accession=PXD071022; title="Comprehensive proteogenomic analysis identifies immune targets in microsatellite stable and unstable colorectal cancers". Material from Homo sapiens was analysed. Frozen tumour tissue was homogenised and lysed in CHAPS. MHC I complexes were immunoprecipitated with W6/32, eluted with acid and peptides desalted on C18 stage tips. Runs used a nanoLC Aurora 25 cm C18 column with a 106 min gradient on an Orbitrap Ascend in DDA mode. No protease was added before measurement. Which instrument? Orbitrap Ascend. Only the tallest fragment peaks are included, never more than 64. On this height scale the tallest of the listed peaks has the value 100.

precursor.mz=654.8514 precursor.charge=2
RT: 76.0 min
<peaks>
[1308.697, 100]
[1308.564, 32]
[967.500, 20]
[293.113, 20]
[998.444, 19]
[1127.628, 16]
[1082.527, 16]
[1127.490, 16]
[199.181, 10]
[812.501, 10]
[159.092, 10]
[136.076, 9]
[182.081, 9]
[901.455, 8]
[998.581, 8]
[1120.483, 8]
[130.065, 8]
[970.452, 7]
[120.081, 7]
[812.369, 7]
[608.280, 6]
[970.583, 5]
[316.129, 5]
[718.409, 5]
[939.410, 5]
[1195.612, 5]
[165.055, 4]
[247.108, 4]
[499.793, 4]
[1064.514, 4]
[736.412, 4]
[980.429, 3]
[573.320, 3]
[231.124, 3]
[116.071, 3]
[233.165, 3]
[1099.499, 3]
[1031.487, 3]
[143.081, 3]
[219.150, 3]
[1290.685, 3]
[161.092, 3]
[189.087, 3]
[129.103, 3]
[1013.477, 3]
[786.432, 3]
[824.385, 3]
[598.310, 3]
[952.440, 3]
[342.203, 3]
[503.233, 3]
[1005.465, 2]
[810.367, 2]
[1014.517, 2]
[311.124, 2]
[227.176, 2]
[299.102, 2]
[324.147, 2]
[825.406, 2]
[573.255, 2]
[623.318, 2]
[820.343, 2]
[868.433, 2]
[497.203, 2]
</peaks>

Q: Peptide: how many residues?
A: 10 residues long.

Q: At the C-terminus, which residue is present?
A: Y = tyrosine.

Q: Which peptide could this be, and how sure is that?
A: LLDVRSKWEY - firm, 99%

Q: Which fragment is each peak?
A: 136.076 -> imm. Y, 159.092 -> imm. W, 182.081 -> y1, 199.181 -> a2, 227.176 -> b2, 293.113 -> y2-H2O, 311.124 -> y2, 342.203 -> b3, 497.203 -> y3, 499.793 -> b8++, 598.310 -> y9++, 812.501 -> b7, 868.433 -> y6, 967.500 -> y7, 970.583 -> a8, 998.581 -> b8, 1064.514 -> y8-H2O, 1082.527 -> y8, 1127.628 -> b9, 1195.612 -> y9, 1308.697 -> precursor
Likely co-fragmented peptide: STDGKHWWEY (2+, m/z 654.79): 189.087 -> b2, 812.369 -> b7, 820.343 -> y5, 998.444 -> b8, 1005.465 -> y7, 1120.483 -> y8, 1127.490 -> b9